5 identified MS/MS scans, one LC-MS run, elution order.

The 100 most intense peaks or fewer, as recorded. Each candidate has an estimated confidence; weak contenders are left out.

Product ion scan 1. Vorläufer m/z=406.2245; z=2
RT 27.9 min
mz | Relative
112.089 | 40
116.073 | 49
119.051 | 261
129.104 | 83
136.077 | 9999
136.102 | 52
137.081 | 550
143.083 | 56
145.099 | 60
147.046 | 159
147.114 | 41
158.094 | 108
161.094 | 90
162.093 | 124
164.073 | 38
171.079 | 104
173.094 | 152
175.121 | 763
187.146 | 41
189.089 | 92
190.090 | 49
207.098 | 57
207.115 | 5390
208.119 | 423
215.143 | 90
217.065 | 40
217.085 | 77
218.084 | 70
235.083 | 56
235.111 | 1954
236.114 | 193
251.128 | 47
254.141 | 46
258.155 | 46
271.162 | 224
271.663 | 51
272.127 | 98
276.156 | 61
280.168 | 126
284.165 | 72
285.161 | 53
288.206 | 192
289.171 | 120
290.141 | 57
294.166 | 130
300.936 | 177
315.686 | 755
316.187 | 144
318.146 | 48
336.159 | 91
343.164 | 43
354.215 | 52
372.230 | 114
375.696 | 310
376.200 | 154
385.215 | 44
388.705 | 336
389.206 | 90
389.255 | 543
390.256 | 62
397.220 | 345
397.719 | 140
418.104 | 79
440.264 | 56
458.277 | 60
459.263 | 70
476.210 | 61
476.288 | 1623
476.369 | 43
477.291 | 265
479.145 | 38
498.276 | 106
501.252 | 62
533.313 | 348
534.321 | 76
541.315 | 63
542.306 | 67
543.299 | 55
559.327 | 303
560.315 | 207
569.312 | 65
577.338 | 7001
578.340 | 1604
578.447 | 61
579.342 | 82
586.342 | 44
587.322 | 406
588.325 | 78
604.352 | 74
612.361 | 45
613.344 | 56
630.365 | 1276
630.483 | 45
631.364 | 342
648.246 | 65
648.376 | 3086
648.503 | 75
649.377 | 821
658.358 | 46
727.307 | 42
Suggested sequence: YATSTLR 0.99
Elemental formula: C35H58N10O12; Precursor mass error: +13.4 ppm; Stretches of unproven order: none
Assigned peaks: 175.121 = y1, 288.206 = y2, 389.255 = y3, 476.288 = y4, 577.338 = y5, 289.171 = y5^2, 648.376 = y6, 235.111 = b2, 336.159 = b3, 158.094 = y1-NH3, 372.230 = y3-NH3, 458.277 = y4-H2O, 459.263 = y4-NH3, 559.327 = y5-H2O, 560.315 = y5-NH3, 280.168 = y5-H2O^2, 630.365 = y6-H2O, 315.686 = y6-H2O^2, 318.146 = b3-H2O, 207.115 = a2, 397.220 = precursor-H2O^2, 145.099 = internal AT-CO, 161.094 = internal TS-CO, 171.079 = internal TS-H2O, 173.094 = internal AT, 187.146 = internal TL-CO, 189.089 = internal TS, 215.143 = internal TL, 272.127 = internal TST-H2O, 290.141 = internal TST, 112.089 = Imm-R-NH3, 136.077 = Imm-Y, 137.081 = Imm-Y+i, 208.119 = a2+i, 236.114 = b2+i, 316.187 = y6-H2O^2+i, 390.256 = y3+i, 397.719 = precursor-H2O^2+i, 477.291 = y4+i, 578.340 = y5+i, 579.342 = y5+2i, 631.364 = y6-H2O+i, 649.377 = y6+i

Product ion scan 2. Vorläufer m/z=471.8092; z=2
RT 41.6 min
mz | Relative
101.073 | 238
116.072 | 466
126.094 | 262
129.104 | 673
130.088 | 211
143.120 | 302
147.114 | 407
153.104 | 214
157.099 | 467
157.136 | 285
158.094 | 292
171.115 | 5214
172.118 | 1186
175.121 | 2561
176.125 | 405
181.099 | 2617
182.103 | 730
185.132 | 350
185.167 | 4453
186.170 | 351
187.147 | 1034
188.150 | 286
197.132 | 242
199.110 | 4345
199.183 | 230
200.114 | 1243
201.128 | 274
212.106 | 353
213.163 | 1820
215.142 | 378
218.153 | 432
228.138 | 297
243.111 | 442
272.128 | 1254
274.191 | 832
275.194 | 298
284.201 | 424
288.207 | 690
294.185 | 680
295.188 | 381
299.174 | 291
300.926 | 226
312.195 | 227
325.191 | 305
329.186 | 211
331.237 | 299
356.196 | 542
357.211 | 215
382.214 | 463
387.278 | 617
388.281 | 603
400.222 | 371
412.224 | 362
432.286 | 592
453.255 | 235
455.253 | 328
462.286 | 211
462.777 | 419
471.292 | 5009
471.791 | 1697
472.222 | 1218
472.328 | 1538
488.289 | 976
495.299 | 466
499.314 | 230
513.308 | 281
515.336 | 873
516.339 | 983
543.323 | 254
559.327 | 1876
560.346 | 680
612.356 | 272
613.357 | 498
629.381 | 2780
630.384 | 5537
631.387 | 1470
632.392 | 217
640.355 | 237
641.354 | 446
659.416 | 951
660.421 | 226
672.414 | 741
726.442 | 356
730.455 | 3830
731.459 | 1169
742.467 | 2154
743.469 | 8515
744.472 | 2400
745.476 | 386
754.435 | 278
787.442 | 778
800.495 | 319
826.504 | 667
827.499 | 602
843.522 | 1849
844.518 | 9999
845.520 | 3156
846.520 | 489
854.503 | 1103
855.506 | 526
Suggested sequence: VLAVQTLAK 0.99
Elemental formula: C43H79N11O12; Precursor mass error: +13.6 ppm; Stretches of unproven order: V1-L2
Assigned peaks: 147.114 = y1, 218.153 = y2, 331.237 = y3, 432.286 = y4, 560.346 = y5, 659.416 = y6, 730.455 = y7, 213.163 = b2, 284.201 = b3, 129.104 = y1-H2O, 130.088 = y1-NH3, 201.128 = y2-NH3, 543.323 = y5-NH3, 826.504 = y8-NH3, 185.167 = a2, 101.073 = Imm-Q, 186.170 = a2+i, 660.421 = y6+i, 731.459 = y7+i
Probably mixed in: PTINQLVR, charge 2, m/z 470.79; its peaks: 175.121 = y1, 199.110 = b2, 274.191 = y2, 312.195 = b3, 387.278 = y3, 515.336 = y4, 629.381 = y5, 742.467 = y6

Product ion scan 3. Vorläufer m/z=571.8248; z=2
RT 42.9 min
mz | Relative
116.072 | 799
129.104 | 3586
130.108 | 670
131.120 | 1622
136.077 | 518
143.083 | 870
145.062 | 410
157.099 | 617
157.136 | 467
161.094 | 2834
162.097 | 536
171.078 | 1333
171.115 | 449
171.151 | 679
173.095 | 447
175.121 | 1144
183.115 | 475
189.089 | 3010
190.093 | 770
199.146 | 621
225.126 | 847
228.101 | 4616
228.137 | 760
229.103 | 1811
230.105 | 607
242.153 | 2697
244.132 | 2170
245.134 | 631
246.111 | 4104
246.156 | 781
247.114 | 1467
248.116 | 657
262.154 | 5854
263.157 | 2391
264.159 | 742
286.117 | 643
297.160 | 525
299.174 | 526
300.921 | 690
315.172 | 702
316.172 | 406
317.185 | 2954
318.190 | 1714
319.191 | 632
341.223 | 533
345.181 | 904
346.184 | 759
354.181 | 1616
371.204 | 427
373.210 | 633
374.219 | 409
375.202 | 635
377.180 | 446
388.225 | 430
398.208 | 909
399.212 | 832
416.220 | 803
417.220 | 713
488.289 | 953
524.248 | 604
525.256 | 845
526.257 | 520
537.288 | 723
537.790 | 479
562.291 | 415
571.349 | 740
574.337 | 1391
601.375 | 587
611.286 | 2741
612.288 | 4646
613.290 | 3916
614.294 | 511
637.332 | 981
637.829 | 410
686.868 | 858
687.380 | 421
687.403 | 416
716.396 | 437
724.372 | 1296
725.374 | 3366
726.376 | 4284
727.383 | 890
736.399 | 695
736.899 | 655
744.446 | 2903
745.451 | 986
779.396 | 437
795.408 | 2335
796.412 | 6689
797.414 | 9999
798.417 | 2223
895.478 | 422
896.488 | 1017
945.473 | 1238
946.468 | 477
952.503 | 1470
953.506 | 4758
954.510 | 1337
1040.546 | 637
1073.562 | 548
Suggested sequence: GGNGLGLSIAQR 0.90
Elemental formula: C47H83N17O16; Precursor mass error: +12.8 ppm; Stretches of unproven order: G1-G4, G6-L7, S8-I9, A10-Q11
Assigned peaks: 175.121 = y1, 374.219 = y3, 574.337 = y5, 744.446 = y7, 286.117 = b4, 745.451 = y7+i
Probably mixed in: TSGVAISFDSR, charge 2, m/z 570.30; its peaks: 189.089 = b2, 246.111 = b3, 262.154 = y2, 345.181 = b4, 377.180 = y3, 416.220 = b5, 524.248 = y4, 611.286 = y5, 724.372 = y6, 795.408 = y7

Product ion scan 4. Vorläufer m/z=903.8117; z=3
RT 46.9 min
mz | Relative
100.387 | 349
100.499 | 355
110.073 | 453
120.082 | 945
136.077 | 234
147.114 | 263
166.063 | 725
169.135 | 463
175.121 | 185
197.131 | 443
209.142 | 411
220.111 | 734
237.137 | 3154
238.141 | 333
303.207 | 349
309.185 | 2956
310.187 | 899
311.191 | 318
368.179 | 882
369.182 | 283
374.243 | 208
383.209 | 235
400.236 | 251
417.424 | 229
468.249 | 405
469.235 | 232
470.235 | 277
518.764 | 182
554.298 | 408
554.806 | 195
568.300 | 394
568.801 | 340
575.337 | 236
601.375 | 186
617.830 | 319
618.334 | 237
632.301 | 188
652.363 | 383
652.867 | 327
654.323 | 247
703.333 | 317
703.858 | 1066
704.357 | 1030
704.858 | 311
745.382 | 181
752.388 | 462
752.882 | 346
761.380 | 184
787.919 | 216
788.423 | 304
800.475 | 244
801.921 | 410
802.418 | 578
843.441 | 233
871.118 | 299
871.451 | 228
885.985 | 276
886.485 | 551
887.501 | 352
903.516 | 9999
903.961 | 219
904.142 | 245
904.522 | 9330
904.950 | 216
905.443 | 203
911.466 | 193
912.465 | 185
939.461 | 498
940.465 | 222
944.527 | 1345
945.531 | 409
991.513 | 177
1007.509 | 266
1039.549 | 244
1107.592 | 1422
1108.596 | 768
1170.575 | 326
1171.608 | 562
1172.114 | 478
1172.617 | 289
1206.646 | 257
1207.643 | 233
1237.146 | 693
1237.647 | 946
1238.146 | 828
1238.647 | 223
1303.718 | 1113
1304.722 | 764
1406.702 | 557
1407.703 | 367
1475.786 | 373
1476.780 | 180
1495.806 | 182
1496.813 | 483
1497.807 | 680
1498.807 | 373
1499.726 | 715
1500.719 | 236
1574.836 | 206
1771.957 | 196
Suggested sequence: VHMTYIGHPVVGDPVYGSAQNLAGVK 0.99
Elemental formula: C122H189N33O35S; Precursor mass error: +14.3 ppm; Stretches of unproven order: V1-H2, G7-H8, G12-D13, A19-Q20, N21-L22, G24-V25
Assigned peaks: 147.114 = y1, 303.207 = y3, 374.243 = y4, 601.375 = y6, 800.475 = y8, 887.501 = y9, 944.527 = y10, 1107.592 = y11, 554.298 = y11^2, 1206.646 = y12, 1303.718 = y13, 652.363 = y13^2, 1475.786 = y15, 1574.836 = y16, 787.919 = y16^2, 885.985 = y18^2, 1171.608 = y23^2, 1237.146 = y24^2, 237.137 = b2, 368.179 = b3, 469.235 = b4, 632.301 = b5, 745.382 = b6, 939.461 = b8, 470.235 = b8^2, 518.764 = b9^2, 568.300 = b10^2, 617.830 = b11^2, 1406.702 = b13, 703.858 = b13^2, 752.388 = b14^2, 801.921 = b15^2, 209.142 = a2, 911.466 = a8, 169.135 = internal PV-CO, 197.131 = internal PV, 369.182 = internal VGDP, 468.249 = internal PVVGD, 110.073 = Imm-H, 136.077 = Imm-Y, 238.141 = b2+i, 568.801 = b10^2+i, 618.334 = b11^2+i, 652.867 = y13^2+i, 704.357 = b13^2+i, 704.858 = b13^2+2i, 788.423 = y16^2+i, 802.418 = b15^2+i, 886.485 = y18^2+i, 912.465 = a8+i, 940.465 = b8+i, 945.531 = y10+i, 1108.596 = y11+i, 1172.114 = y23^2+i, 1172.617 = y23^2+2i, 1207.643 = y12+i, 1237.647 = y24^2+i, 1238.146 = y24^2+2i, 1238.647 = y24^2+3i, 1304.722 = y13+i, 1407.703 = b13+i, 1476.780 = y15+i

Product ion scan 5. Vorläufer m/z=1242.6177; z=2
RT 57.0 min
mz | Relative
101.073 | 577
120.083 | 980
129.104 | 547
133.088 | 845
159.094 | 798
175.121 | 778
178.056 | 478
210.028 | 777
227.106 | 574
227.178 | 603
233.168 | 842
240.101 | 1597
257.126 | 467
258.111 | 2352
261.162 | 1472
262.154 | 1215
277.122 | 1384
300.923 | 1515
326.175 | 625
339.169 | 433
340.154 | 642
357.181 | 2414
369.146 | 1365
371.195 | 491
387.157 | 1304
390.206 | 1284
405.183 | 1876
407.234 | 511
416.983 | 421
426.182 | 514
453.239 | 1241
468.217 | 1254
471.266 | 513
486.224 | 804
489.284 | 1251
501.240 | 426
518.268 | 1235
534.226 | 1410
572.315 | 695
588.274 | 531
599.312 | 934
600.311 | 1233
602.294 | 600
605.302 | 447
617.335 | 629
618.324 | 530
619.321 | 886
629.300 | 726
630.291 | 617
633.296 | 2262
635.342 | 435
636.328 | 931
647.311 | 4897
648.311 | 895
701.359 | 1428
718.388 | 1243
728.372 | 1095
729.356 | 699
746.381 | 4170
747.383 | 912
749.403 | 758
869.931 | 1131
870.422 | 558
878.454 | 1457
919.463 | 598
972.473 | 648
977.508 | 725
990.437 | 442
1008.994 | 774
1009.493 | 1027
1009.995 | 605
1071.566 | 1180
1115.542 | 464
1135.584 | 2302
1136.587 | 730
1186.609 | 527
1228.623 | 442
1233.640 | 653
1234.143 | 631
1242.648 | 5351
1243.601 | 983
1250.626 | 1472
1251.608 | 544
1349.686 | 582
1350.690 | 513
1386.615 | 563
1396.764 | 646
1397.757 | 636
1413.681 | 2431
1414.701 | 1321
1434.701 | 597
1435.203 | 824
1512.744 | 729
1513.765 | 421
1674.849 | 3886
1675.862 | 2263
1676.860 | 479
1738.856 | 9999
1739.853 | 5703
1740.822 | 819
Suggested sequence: LFEQEVPEVYDGTVEIM[+15.9949]NISR 0.99
Elemental formula: C109H170N26O38S; Precursor mass error: +12.8 ppm; Stretches of unproven order: L1-F2, P7-E8, G12-T13, N18-I19
Assigned peaks: 175.121 = y1, 262.154 = y2, 489.284 = y4, 636.328 = y5, 749.403 = y6, 878.454 = y7, 977.508 = y8, 1135.584 = y10, 1250.626 = y11, 1413.681 = y12, 1512.744 = y13, 1738.856 = y15, 869.931 = y15^2, 919.463 = y16^2, 261.162 = b2, 390.206 = b3, 518.268 = b4, 647.311 = b5, 746.381 = b6, 972.473 = b8, 1071.566 = b9, 471.266 = y4-H2O, 1349.686 = y12-CH4SO, 1674.849 = y15-CH4SO, 501.240 = b4-NH3, 629.300 = b5-H2O, 630.291 = b5-NH3, 728.372 = b6-H2O, 729.356 = b6-NH3, 233.168 = a2, 718.388 = a6, 227.106 = internal PE, 240.101 = internal EQ-H2O, 258.111 = internal EQ, 277.122 = internal FE, 326.175 = internal EVP, 339.169 = internal QEV-H2O, 357.181 = internal QEV, 369.146 = internal EQE-H2O, 387.157 = internal EQE, 405.183 = internal FEQ, 486.224 = internal EQEV, 534.226 = internal FEQE, 101.073 = Imm-Q, 120.083 = Imm-F, 648.311 = b5+i, 747.383 = b6+i, 1136.587 = y10+i, 1350.690 = y12-CH4SO+i, 1675.862 = y15-CH4SO+i, 1676.860 = y15-CH4SO+2i, 1739.853 = y15+i

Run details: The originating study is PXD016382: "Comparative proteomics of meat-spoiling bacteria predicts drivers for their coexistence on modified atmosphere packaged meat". Sample conditions: material: bacterial cells; medium: meat simulation medium; time: exponential growth phase. Protease for the digest: trypsin. Setup: Q Exactive HF-X, HCD.